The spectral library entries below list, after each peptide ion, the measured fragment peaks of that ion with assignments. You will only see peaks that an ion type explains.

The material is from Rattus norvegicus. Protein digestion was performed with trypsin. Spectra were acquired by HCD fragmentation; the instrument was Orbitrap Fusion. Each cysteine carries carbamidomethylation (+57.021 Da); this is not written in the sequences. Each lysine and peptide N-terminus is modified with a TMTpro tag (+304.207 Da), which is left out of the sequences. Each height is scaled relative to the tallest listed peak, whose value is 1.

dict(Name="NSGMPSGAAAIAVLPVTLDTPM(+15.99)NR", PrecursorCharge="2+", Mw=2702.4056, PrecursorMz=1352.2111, productMz=[175.119, 305.214, 419.257, 469.251, 506.289, 563.311, 570.299, 634.297, 666.356, 694.351, 1006.494, 1077.531, 1095.577, 1148.568, 1159.575, 1208.662, 1261.650, 1332.687, 1378.766, 1946.075], h=[0.24, 0.61, 0.37, 0.24, 0.26, 0.80, 0.97, 0.48, 0.51, 1.00, 0.20, 0.23, 0.52, 0.26, 0.18, 0.20, 0.19, 0.16, 0.19, 0.14], ann=["y1", "tag ion", "b1", "y4-CH4SO", "b2", "b3", "y5-CH4SO", "y5", "a4", "b4", "b8", "b9", "y10-CH4SO", "b10", "y10", "y11-CH4SO", "b11", "b12", "y13-CH4SO", "y20-CH4SO"])
Confidence: 99%

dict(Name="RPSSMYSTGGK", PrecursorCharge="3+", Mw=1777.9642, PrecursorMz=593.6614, productMz=[136.076, 305.214, 432.239, 451.320, 461.315, 508.341, 557.287, 565.362, 636.322, 666.410, 715.404, 753.442, 846.445], h=[0.74, 0.61, 0.32, 0.89, 0.39, 0.56, 0.28, 1.00, 0.25, 0.43, 0.43, 0.45, 0.29], ann=["Imm-Y", "tag ion", "b5 2+", "y1", "b1", "y2", "b7 2+", "y3", "b9 2+", "y4", "b4-NH3", "y5", "b5-NH3"])
Confidence: 99%

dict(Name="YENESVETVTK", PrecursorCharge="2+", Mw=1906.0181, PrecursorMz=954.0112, productMz=[305.214, 440.283, 451.320, 468.277, 552.367, 569.325, 597.320, 651.435, 711.363, 752.483, 840.405, 881.525, 909.426, 927.437, 1026.506, 1027.507, 1155.548, 1256.596, 1257.598], h=[0.65, 0.38, 0.87, 0.69, 1.00, 0.14, 0.42, 0.29, 0.28, 0.34, 0.40, 0.25, 0.14, 0.40, 0.23, 0.25, 0.22, 0.15, 0.23], ann=["tag ion", "a1", "y1", "b1", "y2", "a2", "b2", "y3", "b3", "y4", "b4", "y5", "b5-H2O", "b5", "b6", "b6 iso1", "b7", "b8", "b8 iso1"])
Confidence: 99%

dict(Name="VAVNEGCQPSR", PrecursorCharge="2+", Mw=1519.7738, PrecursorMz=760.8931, productMz=[175.119, 245.124, 305.214, 342.177, 359.204, 376.288, 404.283, 475.319, 574.388, 688.431, 704.314, 751.888, 752.381, 817.473, 833.356, 874.493, 930.372, 947.400, 1034.524, 1046.467, 1117.504], h=[0.49, 0.11, 0.39, 0.60, 0.44, 0.54, 1.00, 0.61, 0.37, 0.23, 0.86, 0.11, 0.14, 0.21, 0.12, 0.18, 0.14, 0.26, 0.15, 0.24, 0.75], ann=["y1", "y2-NH3", "tag ion", "y3-NH3", "y3", "a1", "b1", "b2", "b3", "b4", "y6", "precursor-H2O 2+", "precursor-NH3 2+", "b5", "y7", "b6", "y8-NH3", "y8", "b7", "y9", "y10"])
Confidence: 99%

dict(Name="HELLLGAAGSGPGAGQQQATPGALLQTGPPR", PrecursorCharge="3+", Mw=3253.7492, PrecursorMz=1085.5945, productMz=[155.081, 226.119, 257.125, 283.140, 342.704, 352.198, 369.224, 399.246, 411.199, 414.278, 426.246, 442.273, 455.788, 484.298, 519.817, 527.294, 539.257, 555.336, 571.316, 583.846, 646.868, 655.352, 684.400, 768.434, 797.484, 881.519, 910.568, 967.589, 1009.579, 1038.626, 1106.631, 1109.663, 1166.684, 1207.678, 1278.716, 1406.774, 1535.837], h=[0.10, 0.14, 0.10, 0.11, 0.26, 0.09, 0.15, 0.27, 0.10, 0.08, 0.20, 0.26, 0.09, 0.30, 0.20, 0.17, 0.08, 0.12, 0.34, 0.09, 0.11, 0.16, 0.42, 0.16, 0.45, 0.13, 0.38, 0.19, 0.10, 0.22, 1.00, 0.14, 0.08, 0.22, 0.21, 0.11, 0.09], ann=["internal GP", "internal PGA", "internal QQ", "internal GPGA", "b3 2+", "y3-NH3", "y3", "b4 2+", "internal PGAGQ", "a1", "y4", "b1", "b5 2+", "b6 2+", "b7 2+", "y5", "internal PGAGQQ", "b8 2+", "b2", "b9 2+", "b11-H2O 2+", "y6", "b3", "y7", "b4", "y8", "b5", "b6", "y10", "b7", "y11", "b8", "b9", "y12", "y13", "y14", "b14"])
Confidence: 99%